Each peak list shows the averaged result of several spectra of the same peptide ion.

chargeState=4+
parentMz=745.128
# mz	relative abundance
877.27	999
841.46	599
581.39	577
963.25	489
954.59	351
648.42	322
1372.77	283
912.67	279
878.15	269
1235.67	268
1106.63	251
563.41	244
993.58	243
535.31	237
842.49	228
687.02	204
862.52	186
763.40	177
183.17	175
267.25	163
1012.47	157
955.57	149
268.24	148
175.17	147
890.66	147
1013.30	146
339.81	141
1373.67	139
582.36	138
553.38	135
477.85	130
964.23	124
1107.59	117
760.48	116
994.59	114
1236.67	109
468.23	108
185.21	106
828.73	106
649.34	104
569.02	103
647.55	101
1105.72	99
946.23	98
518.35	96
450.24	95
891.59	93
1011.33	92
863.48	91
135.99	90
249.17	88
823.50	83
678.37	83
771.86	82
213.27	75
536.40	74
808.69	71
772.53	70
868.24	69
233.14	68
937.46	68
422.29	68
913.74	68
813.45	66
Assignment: EHSNIPYIVTAPLGLHELMVDIMNDR
Match probability: 0.99
Mods: none | Calculated monoisotopic mass: 2976.4837 Da
Peak assignments: 175.17 is y1, 249.17 is b2-H2O, 267.25 is b2, 339.81 is b6++, 450.24 is b4-H2O, 468.23 is b4, 477.85 is b8++, 518.35 is y4-NH3, 535.31 is y4, 536.40 is y4 M+1, 563.41 is b5-H2O, 581.39 is b5, 582.36 is b5 M+1, 648.42 is y5, 649.34 is y5 M+1, 678.37 is b6, 687.02 is y11++, 763.40 is y6, 813.45 is a7, 823.50 is b7-H2O, 828.73 is y14++, 841.46 is b7, 842.49 is b7 M+1, 862.52 is y7, 863.48 is y7 M+1, 868.24 is y15-H2O++, 877.27 is y15++, 912.67 is y16++, 937.46 is b8-NH3, 954.59 is b8, 955.57 is b8 M+1, 963.25 is y17++, 993.58 is y8, 994.59 is y8 M+1, 1106.63 is y9, 1107.59 is y9 M+1, 1235.67 is y10, 1236.67 is y10 M+1, 1372.77 is y11, 1373.67 is y11 M+1

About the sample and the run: Sample: Zea mays. The fragmentation method was HCD. Low-resolution MS/MS; allow 0.5 m/z on fragment masses.